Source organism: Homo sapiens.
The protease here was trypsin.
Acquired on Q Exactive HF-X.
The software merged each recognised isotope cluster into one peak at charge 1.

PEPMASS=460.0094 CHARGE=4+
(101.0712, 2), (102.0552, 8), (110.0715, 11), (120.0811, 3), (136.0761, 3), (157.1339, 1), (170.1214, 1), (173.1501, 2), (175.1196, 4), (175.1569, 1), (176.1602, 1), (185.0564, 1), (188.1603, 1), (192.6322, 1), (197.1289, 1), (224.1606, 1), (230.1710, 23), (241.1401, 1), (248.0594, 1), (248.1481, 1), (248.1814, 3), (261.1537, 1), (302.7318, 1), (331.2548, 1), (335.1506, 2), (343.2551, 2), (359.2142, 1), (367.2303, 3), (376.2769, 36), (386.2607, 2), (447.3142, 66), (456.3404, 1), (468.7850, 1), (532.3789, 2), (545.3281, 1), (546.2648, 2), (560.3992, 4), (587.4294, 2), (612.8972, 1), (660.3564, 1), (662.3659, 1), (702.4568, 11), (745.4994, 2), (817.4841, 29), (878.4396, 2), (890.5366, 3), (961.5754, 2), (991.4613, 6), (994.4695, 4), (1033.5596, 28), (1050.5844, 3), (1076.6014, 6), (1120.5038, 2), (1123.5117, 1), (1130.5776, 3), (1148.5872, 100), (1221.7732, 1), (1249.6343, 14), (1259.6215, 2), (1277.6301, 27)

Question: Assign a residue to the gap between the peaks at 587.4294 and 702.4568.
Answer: The gap equals 115.0274 and corresponds to aspartate (D), which has a residue mass of 115.0269.

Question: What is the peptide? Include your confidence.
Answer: [TMT6plex]-K[TMT6plex]DDTDDEIAK[TMT6plex]
Probability correct: 99%

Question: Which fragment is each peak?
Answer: 1148.5872: b6; 447.3142: y2; 376.2769: y1; 817.4841: b3; 1033.5596: b5; 1277.6301: b7; 230.1710: whole tag; 1249.6343: a7; 702.4568: b2; 102.0552: imm E; 560.3992: y3; 1130.5776: b6-H2O; 587.4294: b1; 1259.6215: b7-H2O; 224.1606: y2 2+

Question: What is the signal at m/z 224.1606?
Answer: Peak at m/z 224.1606, assigned y2 2+: the last 2 residues (AK), charge 2+.

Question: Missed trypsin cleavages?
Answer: 1 altogether: after K1.

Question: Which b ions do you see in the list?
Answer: b1, b2, b3, b5, b6 and b7.

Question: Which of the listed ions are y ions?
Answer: y1, y2 and y3.